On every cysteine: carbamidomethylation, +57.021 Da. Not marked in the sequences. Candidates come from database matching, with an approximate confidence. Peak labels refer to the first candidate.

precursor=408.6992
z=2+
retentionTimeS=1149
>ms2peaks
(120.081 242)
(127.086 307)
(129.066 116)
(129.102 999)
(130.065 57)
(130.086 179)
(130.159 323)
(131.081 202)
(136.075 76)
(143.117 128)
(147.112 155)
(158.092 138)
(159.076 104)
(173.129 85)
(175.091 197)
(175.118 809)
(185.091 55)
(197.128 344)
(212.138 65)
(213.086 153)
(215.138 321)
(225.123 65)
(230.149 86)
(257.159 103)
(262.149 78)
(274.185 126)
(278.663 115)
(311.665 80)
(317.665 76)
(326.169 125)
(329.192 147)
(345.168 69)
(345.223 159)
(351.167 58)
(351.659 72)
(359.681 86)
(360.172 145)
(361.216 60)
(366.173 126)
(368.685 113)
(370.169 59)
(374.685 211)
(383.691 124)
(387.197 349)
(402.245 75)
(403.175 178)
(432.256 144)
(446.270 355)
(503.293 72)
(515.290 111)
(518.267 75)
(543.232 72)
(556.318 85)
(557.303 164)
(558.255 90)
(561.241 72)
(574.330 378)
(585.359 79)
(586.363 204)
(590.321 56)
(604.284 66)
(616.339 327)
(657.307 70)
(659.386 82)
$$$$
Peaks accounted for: y1 +R 175.118 | y2 +S 262.149 | y1-NH3 158.092
Matches: {"KDHSSSR": 0.75, "another sequence or form": 0.25}
Neutral mass: 815.384 Da

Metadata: The sample under study is from Mus musculus. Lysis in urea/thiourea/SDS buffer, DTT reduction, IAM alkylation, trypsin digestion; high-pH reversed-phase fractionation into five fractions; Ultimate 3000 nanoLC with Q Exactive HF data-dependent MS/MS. Recorded for this sample: material: male germ cells; fraction: fraction 2. Digestion: trypsin. Measured on Q Exactive HF (HCD).